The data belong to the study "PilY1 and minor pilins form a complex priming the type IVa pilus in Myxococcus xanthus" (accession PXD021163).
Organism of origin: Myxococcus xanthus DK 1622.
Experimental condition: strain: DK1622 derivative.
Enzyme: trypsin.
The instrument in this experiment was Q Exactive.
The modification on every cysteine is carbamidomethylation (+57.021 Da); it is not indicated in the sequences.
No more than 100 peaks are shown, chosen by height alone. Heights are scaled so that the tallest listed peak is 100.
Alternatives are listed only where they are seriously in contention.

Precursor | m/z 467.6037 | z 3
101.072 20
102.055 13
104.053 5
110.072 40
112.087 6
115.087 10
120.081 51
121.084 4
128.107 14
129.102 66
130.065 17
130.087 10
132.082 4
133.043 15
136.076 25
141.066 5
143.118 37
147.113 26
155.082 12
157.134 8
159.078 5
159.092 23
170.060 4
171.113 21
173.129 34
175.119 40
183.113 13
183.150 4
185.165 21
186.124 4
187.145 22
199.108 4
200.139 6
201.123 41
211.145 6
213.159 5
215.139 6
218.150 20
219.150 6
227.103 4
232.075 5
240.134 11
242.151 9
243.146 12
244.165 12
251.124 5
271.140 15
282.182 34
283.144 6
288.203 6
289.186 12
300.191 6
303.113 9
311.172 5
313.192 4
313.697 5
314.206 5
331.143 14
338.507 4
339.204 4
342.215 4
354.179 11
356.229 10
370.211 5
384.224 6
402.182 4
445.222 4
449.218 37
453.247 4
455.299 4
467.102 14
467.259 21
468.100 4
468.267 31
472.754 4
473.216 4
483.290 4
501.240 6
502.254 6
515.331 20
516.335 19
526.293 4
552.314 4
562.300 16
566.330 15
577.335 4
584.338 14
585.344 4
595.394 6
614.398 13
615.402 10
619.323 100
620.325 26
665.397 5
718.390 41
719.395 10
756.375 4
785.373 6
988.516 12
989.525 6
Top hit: VTVIGGGVVGLCAAK
Probability correct: 99%
Formula: C61H109N17O18S
Calculated mass: 1399.7857 Da
Intensity explained: 45%
Order not fixed by the main ion series: V1-T2
Peak labels: y1-H2O at 129.102; y1-NH3 at 130.087; imm C(cam) at 133.043; y1 at 147.113; a2 at 173.129; b2-H2O at 183.113; y2-H2O at 200.139; b2 at 201.123; y2 at 218.150; internal-GGGV at 271.140; b3-H2O at 282.182; y3 at 289.186; b3 at 300.191; internal-CAA at 303.113; internal-TVI at 314.206; internal-GLC at 331.143; internal-GLCA at 402.182; y4 at 449.218; y5 at 562.300; b7-H2O at 566.330; b7 at 584.338; b7 isotope at 585.344; y6 at 619.323; y6 isotope at 620.325; b8-H2O at 665.397; y7 at 718.390; y7 isotope at 719.395; y11 at 988.516; y11 isotope at 989.525